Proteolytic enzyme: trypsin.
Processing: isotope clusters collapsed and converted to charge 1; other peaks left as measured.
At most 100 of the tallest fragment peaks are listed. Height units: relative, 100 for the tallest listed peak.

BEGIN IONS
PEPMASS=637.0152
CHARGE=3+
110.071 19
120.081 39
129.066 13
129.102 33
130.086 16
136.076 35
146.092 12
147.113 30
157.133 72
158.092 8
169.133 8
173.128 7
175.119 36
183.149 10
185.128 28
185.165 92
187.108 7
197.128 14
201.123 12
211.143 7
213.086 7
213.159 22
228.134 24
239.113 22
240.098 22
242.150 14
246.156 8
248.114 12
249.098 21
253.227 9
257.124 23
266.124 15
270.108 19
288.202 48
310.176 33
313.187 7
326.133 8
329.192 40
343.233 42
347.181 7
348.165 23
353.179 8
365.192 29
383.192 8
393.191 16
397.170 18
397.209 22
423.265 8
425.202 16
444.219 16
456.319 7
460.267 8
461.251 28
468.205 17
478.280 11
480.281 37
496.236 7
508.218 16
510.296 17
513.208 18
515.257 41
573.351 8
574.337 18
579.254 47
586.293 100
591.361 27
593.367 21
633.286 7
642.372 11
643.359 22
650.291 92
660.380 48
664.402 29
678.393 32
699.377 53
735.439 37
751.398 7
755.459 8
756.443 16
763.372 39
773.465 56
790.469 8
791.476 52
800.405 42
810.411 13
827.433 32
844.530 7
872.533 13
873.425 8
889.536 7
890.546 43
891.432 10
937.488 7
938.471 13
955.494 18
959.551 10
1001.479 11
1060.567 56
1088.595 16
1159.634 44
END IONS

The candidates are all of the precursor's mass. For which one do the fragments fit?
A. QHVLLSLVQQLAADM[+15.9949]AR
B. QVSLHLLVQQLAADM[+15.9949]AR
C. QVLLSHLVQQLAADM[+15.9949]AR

A, i.e. QHVLLSLVQQLAADM[+15.9949]AR. Totals of matched b and y ions: 15 for A, 12 for B and 12 for C.

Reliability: almost certain
Annotated peaks: H immonium (110.071) | y1-NH3 (158.092) | y1 (175.119) | y2 (246.156) | b2-H2O (248.114) | b2-NH3 (249.098) | b2 (266.124) | int(QLA) (313.187) | y3-CH4SO (329.192) | b3-H2O (347.181) | b3-NH3 (348.165) | b3 (365.192) | y3 (393.191) | y4-CH4SO (444.219) | b4-H2O (460.267) | b4-NH3 (461.251) | b4 (478.280) | y4 (508.218) | y5-CH4SO (515.257) | b5-H2O (573.351) | b5-NH3 (574.337) | y5 (579.254) | y6-CH4SO (586.293) | b5 (591.361) | y6 (650.291) | b6-H2O (660.380) | b6 (678.393) | y7-CH4SO (699.377) | y7 (763.372) | b7-H2O (773.465) | b7 (791.476) | y8-CH4SO (827.433) | b8-H2O (872.533) | y8-H2O (873.425) | b8 (890.546) | y8 (891.432) | y9-CH4SO (955.494) | y9-H2O (1001.479)